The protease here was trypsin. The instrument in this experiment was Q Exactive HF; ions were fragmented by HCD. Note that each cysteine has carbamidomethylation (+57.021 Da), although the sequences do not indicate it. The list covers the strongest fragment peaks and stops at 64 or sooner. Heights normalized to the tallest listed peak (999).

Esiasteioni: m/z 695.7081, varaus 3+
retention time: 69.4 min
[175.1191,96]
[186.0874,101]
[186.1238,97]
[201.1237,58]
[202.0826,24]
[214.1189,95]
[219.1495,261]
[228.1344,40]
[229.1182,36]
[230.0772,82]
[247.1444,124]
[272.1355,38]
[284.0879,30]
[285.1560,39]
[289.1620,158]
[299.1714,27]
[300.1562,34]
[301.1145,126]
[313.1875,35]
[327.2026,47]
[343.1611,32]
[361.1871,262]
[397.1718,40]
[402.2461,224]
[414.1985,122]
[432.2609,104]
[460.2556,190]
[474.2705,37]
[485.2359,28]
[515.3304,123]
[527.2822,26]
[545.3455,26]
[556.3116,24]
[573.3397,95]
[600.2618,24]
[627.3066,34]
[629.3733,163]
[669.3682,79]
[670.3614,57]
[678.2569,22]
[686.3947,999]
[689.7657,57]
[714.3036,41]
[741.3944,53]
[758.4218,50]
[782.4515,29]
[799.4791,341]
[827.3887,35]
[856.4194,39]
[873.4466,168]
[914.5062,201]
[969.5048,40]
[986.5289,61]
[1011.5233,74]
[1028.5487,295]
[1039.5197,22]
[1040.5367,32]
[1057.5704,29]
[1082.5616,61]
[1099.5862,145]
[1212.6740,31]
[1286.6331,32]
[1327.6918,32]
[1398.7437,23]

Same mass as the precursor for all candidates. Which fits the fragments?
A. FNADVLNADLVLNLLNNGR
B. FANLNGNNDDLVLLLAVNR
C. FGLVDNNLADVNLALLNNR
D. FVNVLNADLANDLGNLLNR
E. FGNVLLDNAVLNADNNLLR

Result: D, FVNVLNADLANDLGNLLNR. Matched b and y ions by option: 3 for A, 3 for B, 6 for C, 22 for D and 6 for E.

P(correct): 99%
Fragment ions: 686.3947 y6, 799.4791 y7, 1028.5487 y9, 361.1871 b3, 219.1495 a2, 402.2461 y3, 914.5062 y8, 460.2556 b4, 873.4466 b8, 629.3733 y5, 289.1620 y2, 1099.5862 y10, 301.1145 int. NAD, 247.1444 b2, 515.3304 y4, 414.1985 int. LNAD, 432.2609 a4, 186.0874 int. NA, 186.1238 int. VN-CO, 175.1191 y1, 573.3397 b5, 214.1189 int. VN, 230.0772 int. ND, 669.3682 b6-H2O, 1011.5233 y9-NH3, 986.5289 b9, 1082.5616 y10-NH3, 201.1237 int. DL-CO, 670.3614 b6-NH3, 741.3944 b7-NH3, 758.4218 b7, 327.2026 int. NVL, 228.1344 int. LN, 856.4194 b8-NH3, 285.1560 int. LGN, 272.1355 y2-NH3, 229.1182 int. DL, 313.1875 int. VNV, 300.1562 int. ADL, 1040.5367 b10-NH3, 1327.6918 y12, 1286.6331 b12, 343.1611 int. NDL, 1212.6740 y11, 1057.5704 b10, 782.4515 y7-NH3, 299.1714 int. LNA, 545.3455 a5, 556.3116 b5-NH3, 202.0826 int. ND-CO, 1398.7437 y13